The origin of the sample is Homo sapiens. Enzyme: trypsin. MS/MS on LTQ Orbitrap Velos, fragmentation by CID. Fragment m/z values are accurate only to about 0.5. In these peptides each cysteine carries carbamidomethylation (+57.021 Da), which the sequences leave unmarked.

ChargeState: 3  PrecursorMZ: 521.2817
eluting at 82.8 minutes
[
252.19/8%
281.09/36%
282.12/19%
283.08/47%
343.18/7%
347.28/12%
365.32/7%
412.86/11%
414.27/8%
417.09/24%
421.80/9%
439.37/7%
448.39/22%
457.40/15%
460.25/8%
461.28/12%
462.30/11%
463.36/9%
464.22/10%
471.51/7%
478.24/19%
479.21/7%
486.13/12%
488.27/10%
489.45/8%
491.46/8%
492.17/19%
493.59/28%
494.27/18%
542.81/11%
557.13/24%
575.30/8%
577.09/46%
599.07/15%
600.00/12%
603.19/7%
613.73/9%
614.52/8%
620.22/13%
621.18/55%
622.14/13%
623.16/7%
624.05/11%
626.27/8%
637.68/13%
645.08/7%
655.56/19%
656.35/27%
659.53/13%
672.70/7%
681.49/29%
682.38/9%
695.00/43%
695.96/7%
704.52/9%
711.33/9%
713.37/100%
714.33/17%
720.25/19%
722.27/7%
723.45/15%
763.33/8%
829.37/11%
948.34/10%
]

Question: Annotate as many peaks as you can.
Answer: 492.17: y3, 621.18: y4, 720.25: y5, 417.09: y6^2+, 948.34: y7, 542.81: y8^2+, 713.37: y11^2+, 252.19: b2, 478.24: b4, 421.80: b7^2+, 471.51: b8^2+, 603.19: y4-H2O, 461.28: b4-NH3, 460.25: b4-H2O or b11^3+, 479.21: b4 13C, 622.14: y4 13C

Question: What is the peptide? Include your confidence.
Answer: K[+8.0142]DILK[+8.0142]DLVEM[+15.9949]CR[+10.0083]
P(correct): 0.99

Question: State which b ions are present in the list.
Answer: b2, b4, b7 and b8.

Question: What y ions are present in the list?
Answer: y3, y4, y5, y6, y7, y8 and y11.

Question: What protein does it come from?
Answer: Vacuolar protein sorting-associated protein 35 (VPS35, Q96QK1), residues 127 to 138.